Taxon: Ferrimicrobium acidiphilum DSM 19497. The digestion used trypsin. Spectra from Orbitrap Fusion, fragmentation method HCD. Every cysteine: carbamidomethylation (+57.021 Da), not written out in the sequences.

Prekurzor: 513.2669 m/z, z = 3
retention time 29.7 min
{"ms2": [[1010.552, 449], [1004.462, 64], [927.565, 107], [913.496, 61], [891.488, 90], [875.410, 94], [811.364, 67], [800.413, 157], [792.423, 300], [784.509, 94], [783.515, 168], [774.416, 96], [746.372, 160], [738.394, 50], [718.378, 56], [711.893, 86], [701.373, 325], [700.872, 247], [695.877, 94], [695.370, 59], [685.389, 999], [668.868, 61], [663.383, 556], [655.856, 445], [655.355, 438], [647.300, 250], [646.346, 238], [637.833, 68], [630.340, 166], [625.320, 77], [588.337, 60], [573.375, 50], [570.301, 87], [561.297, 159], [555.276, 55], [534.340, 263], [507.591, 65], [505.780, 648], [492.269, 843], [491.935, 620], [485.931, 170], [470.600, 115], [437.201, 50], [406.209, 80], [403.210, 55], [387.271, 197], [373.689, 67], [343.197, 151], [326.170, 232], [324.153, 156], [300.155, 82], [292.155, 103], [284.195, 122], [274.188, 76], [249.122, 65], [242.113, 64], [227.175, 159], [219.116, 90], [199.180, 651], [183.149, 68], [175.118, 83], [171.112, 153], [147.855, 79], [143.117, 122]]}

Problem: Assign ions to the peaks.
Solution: 175.118 is y1 +R, 274.188 is y2 +V, 387.271 is y3 +L, 534.340 is y4 +F, 663.383 is y5 +E, 792.423 is y6 +E, 891.488 is y7 +V, 646.346 is y10++ +RPM(+15.99), 695.877 is y11++ +V, 403.210 is b3 +M(+15.99)VR, 647.300 is b5 +PM(+15.99), 324.153 is b5++, 746.372 is b6 +V, 373.689 is b6++, 875.410 is b7 +E, 1004.462 is b8 +E, 774.416 is y6-H2O, 637.833 is y10-NH3++, 219.116 is a2, 718.378 is a6, 491.935 is precursor-CH4SO+++, 507.591 is precursor-NH3+++, 492.269 is precursor-CH4SO+++ iso1

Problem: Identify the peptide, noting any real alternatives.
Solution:
1. M(+15.99)VRPM(+15.99)VEEFLVR (confidence 0.99)
Probably mixed in: LLGLEPIDPPKSEK, charge 3, m/z 512.63; its peaks: 227.175 is b2, 284.195 is b3, 588.337 is y5, 685.389 is y6, 800.413 is y7, 913.496 is y8, 1010.552 is y9